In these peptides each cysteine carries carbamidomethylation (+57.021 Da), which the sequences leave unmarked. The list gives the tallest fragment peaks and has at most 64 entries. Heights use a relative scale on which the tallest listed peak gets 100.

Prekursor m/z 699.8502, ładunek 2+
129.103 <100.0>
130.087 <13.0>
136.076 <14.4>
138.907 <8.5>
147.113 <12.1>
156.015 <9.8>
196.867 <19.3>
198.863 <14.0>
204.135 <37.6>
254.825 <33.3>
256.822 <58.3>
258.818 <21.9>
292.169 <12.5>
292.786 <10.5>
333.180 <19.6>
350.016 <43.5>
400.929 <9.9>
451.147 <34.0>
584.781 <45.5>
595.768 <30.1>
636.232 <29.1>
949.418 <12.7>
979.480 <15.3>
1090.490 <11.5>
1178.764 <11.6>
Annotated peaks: 147.113 = y1; 204.135 = y2; 333.180 = y3; 979.480 = y10; 292.169 = b2; 129.103 = y1-H2O; 130.087 = y1-NH3; 136.076 = imm Y
Assignment: KYQANTSTTAEGK 90%
Chemical formula: C58H95N17O23
Theoretical neutral mass: 1397.6787 Da
Error: +5.1 ppm
Cleavages seen: 5 of 12
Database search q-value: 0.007
Source protein: Nucleoporin NDC1 (CAALFM_C600560WA, A0A1D8PPE5)
Position in protein: 437-449
Protein's organism: Candida albicans
Precursor neutral mass: 1397.686 Da
Residues whose order the peaks leave open: K1-Y2, A4-A10

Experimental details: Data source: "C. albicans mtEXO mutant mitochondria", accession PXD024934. This one is from Candida albicans. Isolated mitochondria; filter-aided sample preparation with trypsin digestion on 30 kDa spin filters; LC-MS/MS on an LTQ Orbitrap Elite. Experimental condition: material: isolated mitochondria; extract: FASP trypsin digest. Digestion protease: trypsin. Instrument = LTQ Orbitrap Elite; fragmentation = HCD.